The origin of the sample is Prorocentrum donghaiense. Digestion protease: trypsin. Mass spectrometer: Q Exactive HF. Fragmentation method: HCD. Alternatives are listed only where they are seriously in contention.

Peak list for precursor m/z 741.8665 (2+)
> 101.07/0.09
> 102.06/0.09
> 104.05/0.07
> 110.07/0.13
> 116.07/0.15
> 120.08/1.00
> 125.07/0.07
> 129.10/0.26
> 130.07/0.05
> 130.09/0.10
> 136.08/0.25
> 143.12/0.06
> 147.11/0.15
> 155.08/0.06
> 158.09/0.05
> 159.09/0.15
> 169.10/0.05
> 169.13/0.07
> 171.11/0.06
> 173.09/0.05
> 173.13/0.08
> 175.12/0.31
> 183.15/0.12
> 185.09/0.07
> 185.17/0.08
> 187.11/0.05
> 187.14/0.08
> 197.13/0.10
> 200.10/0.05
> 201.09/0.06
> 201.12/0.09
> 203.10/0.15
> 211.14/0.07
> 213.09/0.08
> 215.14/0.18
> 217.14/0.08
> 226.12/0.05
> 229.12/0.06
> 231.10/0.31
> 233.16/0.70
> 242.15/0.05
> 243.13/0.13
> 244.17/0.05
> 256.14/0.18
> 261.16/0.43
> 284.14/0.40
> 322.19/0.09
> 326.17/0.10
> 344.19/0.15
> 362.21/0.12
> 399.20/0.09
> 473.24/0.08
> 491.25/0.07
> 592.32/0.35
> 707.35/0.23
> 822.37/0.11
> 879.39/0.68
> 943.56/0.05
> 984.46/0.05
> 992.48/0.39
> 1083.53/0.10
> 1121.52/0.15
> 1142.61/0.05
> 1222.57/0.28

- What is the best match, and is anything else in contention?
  {"FLTELGDDGNVFR": "99%"}

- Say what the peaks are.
  102.06 = imm(E) | 120.08 = imm(F) | 143.12 = int(LG-CO) | 158.09 = y1-NH3 | 171.11 = int(LG) | 175.12 = y1 | 187.14 = int(LT-CO) | 197.13 = int(LT-H2O) | 203.10 = int(TE-CO) | 213.09 = int(TE-H2O) | 215.14 = int(LT) | 231.10 = int(TE) | 233.16 = a2 | 243.13 = int(EL) | 261.16 = b2 | 322.19 = y2 | 362.21 = b3 | 473.24 = b4-H2O | 491.25 = b4 | 592.32 = y5 | 707.35 = y6 | 822.37 = y7 | 879.39 = y8 | 992.48 = y9 | 1121.52 = y10 | 1222.57 = y11

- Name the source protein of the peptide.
  Uncharacterized protein (PCOR1329_LOCUS56583, A0ABN9VEA7, Prorocentrum cordatum), residues 92 to 104.

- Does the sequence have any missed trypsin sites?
  None were missed.

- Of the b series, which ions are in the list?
  b2, b3 and b4.